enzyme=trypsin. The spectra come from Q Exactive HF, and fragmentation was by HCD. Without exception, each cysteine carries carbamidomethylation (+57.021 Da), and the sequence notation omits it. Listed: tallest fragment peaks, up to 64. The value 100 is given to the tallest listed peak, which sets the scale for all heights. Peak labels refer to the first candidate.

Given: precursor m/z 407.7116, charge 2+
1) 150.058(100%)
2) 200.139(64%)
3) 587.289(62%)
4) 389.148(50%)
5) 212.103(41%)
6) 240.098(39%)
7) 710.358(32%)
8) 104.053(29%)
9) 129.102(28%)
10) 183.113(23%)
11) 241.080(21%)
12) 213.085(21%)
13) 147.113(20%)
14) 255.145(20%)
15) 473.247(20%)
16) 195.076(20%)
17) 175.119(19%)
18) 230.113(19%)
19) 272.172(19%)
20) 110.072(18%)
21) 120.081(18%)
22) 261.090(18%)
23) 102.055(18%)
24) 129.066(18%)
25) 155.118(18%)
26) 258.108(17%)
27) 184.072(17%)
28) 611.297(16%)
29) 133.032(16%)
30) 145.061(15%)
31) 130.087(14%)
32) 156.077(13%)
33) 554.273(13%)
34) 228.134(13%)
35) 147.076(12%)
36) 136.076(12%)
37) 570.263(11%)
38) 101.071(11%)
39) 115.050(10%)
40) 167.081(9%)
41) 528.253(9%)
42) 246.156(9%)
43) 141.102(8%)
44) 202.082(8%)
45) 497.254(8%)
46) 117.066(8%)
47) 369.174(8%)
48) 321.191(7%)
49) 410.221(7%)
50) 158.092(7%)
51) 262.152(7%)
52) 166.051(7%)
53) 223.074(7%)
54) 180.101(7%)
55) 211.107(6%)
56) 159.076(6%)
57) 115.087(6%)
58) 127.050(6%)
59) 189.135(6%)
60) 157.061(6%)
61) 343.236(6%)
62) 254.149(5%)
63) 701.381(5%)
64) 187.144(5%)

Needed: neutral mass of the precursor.
(m/z − 1.00728) × 2 = 813.409 Da.

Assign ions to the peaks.
200.14 (a2), 587.29 (y5), 255.15 (y2-17), 473.25 (y4), 175.12 (y1), 272.17 (y2), 228.13 (b2), 570.26 (y5-17), 158.09 (y1-17), 211.11 (b2-17)

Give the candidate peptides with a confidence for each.
NLNSNPR (prob. 0.90)

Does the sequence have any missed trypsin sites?
No site was missed.

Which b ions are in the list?
b2.

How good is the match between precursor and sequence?
Theoretical m/z 407.7119; mass error -0.8 ppm.

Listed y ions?
y1, y2, y4 and y5.